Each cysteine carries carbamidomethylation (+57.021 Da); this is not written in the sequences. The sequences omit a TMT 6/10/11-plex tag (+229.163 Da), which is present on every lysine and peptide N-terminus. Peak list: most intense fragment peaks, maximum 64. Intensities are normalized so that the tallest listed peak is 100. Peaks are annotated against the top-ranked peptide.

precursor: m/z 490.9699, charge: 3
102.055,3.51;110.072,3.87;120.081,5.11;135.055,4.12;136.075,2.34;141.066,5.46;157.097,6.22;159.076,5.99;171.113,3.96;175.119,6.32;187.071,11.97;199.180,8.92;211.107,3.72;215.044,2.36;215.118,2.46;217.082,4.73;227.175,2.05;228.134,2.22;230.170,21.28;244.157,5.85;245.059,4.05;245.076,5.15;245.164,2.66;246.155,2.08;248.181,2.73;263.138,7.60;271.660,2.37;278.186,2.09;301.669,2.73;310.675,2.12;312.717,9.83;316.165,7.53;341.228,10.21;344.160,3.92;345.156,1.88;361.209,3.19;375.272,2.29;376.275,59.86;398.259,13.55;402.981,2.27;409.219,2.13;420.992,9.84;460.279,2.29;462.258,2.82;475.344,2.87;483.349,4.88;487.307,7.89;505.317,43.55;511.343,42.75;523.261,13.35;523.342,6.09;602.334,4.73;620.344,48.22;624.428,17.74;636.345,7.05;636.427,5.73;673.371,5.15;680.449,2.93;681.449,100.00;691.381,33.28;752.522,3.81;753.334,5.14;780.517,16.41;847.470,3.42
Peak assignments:
y(1) +K: 376.275
y(2) +E: 505.317
y(3) +D: 620.344
y(3) 2+: 310.675
y(4) +A: 691.381
y(6) +GV: 847.470
b(2) +PA: 398.259
b(3) +L: 511.343
b(4) +L: 624.428
b(5) +G: 681.449
b(6) +V: 780.517
y(2)-H2O: 487.307
y(2)-H2O 2+: 244.157
y(3)-H2O: 602.334
y(3)-H2O 2+: 301.669
y(4)-H2O: 673.371
a(3): 483.349
a(6): 752.522
GV internal: 157.097
AD-CO internal: 159.076
LG internal: 171.113
AD internal: 187.071
LL-CO internal: 199.180
DE-CO internal: 217.082
LL internal: 227.175
GVA internal: 228.134
DE internal: 245.076
E immonium: 102.055
tag ion: 230.170
Peptide: PALLGVADEK
How sure: 99%
Mass error: +1.3 ppm
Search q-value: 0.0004
Neutral mass: 1469.888 Da

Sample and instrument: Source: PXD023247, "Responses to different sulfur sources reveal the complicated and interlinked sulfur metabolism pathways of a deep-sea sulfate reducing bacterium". This sample is of Oceanidesulfovibrio marinus origin. The sample: run type: fraction series; strain: CS1; material: cells. Peptides were produced with trypsin as the protease. Instrument used: Q Exactive Plus. Fragmentation used: HCD.